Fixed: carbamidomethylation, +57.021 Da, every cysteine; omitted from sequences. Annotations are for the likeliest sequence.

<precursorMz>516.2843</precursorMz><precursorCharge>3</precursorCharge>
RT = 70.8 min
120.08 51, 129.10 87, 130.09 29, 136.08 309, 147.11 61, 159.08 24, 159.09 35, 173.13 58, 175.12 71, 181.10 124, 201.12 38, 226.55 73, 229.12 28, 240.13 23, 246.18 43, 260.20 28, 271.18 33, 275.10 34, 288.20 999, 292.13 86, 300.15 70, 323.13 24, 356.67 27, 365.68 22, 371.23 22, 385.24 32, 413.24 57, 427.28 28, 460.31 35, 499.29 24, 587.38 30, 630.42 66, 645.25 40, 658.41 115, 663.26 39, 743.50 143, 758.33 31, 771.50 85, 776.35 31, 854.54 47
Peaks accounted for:
ion	m/z
y1+	147.11
y2+	246.18
y5+	587.38
y6+	658.41
y7+	771.50
b5+	663.26
b6+	776.35
y1-H2O+	129.10
y1-NH3+	130.09
b2-H2O+	240.13
b5-H2O+	645.25
b5-H2O++	323.13
b6-H2O+	758.33
Best match: EKEM(ox)EIIADLIVK
Est. probability: 99%
Modifications: oxidation on M4 | Formula: C68H119N15O23S | Backbone bonds with an ion: 6 of 12 | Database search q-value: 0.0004 | Protein match: Serine hydroxymethyltransferase (glyA, H9UAC1) | Protein positions: 372-384 | Observed mass: 1545.831 Da | Order not shown by the fragments: E1-E5, D9-I11

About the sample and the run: Origin (species): Fervidobacterium pennivorans DSM 9078. Sample details: strain: DSM 9078; genome: CP003260. The protease here was trypsin. Instrument: Orbitrap Exploris 480.